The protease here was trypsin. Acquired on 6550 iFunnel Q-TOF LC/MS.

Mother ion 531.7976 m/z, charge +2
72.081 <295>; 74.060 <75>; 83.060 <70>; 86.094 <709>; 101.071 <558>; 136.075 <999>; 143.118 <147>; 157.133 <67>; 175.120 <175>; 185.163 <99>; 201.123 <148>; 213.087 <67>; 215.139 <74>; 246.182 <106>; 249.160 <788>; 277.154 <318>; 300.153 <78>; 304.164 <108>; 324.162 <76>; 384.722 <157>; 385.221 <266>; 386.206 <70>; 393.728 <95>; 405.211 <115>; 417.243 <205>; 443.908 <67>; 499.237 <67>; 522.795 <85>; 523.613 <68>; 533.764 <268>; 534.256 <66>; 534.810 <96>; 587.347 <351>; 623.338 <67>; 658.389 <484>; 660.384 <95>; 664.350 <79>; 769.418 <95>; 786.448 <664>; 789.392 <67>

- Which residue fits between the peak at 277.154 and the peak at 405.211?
  The gap amounts to 128.057; the matching residue is glutamine (Q) at residue mass 128.059.

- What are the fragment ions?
  L/I immonium at 86.094; Q immonium at 101.071; Y immonium at 136.075; y(1) at 175.120; a(2) at 249.160; b(2) at 277.154; y(2) at 304.164; y(7)-H2O²⁺ at 384.722; y(7)-NH3²⁺ at 385.221; y(7)²⁺ at 393.728; b(3) at 405.211; y(3) at 417.243; precursor-H2O²⁺ at 522.795; y(5) at 587.347; y(6) at 658.389; y(7)-NH3 at 769.418; y(7) at 786.448

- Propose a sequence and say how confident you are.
  YLQAGILER, confident

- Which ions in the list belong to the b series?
  b2 and b3.

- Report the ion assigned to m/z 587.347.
  It is y(5) at m/z 587.347: the last 5 residues (GILER), charge 1+.

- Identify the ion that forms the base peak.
  You are looking at Y immonium at m/z 136.075, which corresponds to the immonium ion of tyrosine.